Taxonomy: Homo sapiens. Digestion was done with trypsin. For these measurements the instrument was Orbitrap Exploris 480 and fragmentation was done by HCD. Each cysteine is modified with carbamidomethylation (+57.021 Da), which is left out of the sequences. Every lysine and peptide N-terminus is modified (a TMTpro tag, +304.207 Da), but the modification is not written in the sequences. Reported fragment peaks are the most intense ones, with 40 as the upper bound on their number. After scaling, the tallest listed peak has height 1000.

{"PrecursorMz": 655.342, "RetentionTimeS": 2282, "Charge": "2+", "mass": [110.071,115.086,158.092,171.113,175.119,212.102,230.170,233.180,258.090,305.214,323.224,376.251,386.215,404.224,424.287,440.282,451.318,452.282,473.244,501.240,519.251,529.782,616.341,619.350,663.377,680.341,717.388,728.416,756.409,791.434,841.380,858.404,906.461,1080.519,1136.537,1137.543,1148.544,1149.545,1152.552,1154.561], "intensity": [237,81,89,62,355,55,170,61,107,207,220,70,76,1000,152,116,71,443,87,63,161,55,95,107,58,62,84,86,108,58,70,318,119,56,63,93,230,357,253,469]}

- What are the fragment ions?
  175.119: y1 +R; 404.224: y3 +QT; 519.251: y4 +N(+0.98); 858.404: y7 +PNQ; 452.282: b1 +F; 663.377: b3 +PN; 791.434: b4 +Q; 906.461: b5 +N(+0.98); 158.092: y1-NH3; 386.215: y3-H2O; 501.240: y4-H2O; 841.380: y7-NH3; 424.287: a1; 212.102: internal-PN; 305.214: tag ion

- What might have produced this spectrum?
  FPNQN(+0.98)QTR 99%

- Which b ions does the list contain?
  b1, b3, b4 and b5.